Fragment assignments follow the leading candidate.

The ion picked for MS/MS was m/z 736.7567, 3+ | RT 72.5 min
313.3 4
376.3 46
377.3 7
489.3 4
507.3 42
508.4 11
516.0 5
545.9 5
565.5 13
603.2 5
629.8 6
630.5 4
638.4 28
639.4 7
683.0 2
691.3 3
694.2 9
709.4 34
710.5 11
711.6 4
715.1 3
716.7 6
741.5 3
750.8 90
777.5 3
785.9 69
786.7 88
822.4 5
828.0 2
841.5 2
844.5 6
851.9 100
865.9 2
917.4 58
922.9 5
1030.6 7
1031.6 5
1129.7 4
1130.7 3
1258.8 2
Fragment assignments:
376.3 y1
489.3 y2-H2O
507.3 y2
508.4 y2 isotope
516.0 b7++
565.5 b8++
629.8 b9++
638.4 y3
639.4 y3 isotope
683.0 y10++
691.3 y4-H2O
694.2 b10++
709.4 y4
710.5 y4 isotope
741.5 b11-H2O++
750.8 b11++
785.9 b12++
822.4 y5
844.5 b5
851.9 b13++
917.4 b14++
1030.6 b7
1031.6 b7 isotope
1129.7 b8
1130.7 b8 isotope
1258.8 b9
Proposed sequence: (tmt)-FLILQGEVEQIAMMK(tmt), 0.99
Mods: a TMT 6/10/11-plex tag on the N-terminus and a TMT 6/10/11-plex tag on K15; Molecular formula: C95[13C]8H172N20[15N]2O26S2; Calculated mass: 2207.2464 Da; Intensity explained: 80%; Bonds covered: 9 of 14; Source protein: Structural maintenance of chromosomes protein 4 (SMC4, Q9NTJ3); Residues: 225-239; Species: Homo sapiens; Observed mass: 2207.248 Da

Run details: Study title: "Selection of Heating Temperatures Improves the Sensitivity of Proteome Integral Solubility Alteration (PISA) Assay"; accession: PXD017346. Source species: Homo sapiens. Peptides were generated by digestion with trypsin. Instrument: Orbitrap Fusion, CID. Fragment m/z values are accurate only to about 0.5.